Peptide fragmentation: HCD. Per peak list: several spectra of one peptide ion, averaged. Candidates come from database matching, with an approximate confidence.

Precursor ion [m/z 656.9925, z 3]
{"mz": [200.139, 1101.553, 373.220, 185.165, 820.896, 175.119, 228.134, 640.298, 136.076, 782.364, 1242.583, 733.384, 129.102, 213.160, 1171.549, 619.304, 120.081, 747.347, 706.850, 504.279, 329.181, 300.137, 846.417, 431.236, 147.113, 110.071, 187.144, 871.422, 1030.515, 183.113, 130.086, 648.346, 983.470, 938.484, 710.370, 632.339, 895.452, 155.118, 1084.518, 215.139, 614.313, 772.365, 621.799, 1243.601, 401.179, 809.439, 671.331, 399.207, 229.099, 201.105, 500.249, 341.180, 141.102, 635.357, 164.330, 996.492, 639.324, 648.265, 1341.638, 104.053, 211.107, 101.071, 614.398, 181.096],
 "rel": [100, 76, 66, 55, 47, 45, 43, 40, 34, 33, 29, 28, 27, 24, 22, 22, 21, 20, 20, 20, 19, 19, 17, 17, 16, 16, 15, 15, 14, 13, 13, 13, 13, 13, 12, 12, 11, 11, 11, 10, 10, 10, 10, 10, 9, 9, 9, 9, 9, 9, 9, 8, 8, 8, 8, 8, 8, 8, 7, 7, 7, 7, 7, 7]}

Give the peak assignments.
y1+ +R 175.12, y3+ +PT 373.22, y6+ +VC(cam)D 747.35, y7+ +V 846.42, y8+ +H 983.47, y9+ +T 1084.52, y10+ +S 1171.55, y11+ +A 1242.58, y11++ 621.80, y12++ +V 671.33, y13++ +A 706.85, y14++ +M 772.37, y15++ +P 820.90, y16++ +T 871.42, b2+ +NI 228.13, b3+ +T 329.18, b2-NH3+ 211.11, a2+ 200.14, int. IT-CO 187.14, int. PM-CO 201.11, int. IT 215.14, int. PM 229.10, int. PMA 300.14, int. PMAV 399.21, int. TPMA 401.18, imm. M 104.05, imm. H 110.07, y11+ 13C 1243.60

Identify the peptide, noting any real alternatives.
* NITPMAVASTHVVC(cam)DPTR (near certain, 99%)

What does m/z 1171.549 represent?
That peak, m/z 1171.549, is y10+: the last 10 residues (STHVVCDPTR), charge 1+.

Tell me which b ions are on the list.
b2 and b3.

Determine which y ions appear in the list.
y1, y3, y6, y7, y8, y9, y10, y11, y12, y13, y14, y15 and y16.